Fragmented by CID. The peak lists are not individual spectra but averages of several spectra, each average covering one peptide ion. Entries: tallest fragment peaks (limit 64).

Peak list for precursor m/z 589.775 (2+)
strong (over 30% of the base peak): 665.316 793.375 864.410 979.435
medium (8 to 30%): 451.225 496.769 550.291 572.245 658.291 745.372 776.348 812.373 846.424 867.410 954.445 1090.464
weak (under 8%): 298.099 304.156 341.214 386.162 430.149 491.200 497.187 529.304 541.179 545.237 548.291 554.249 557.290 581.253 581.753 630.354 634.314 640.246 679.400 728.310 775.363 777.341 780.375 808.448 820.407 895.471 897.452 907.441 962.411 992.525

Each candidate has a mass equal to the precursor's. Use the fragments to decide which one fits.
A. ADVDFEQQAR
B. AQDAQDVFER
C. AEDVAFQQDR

(B)
The b and y ion matches total 1 for A, 10 for B and 1 for C.

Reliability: 99%
Fragment matches:
304.156 → y2
451.225 → y3
550.291 → y4
665.316 → y5
793.375 → y6
864.410 → y7
979.435 → y8
554.249 → y9^2
386.162 → b4
728.310 → b7
775.363 → y6-H2O
776.348 → y6-NH3
962.411 → y8-NH3
1090.464 → y9-NH3
298.099 → b3-NH3
497.187 → b5-NH3
581.253 → prec-NH3^2
430.149 → int. DAQD
491.200 → int. DVFE
581.753 → prec-NH3^2 iso1
777.341 → y6-NH3 iso1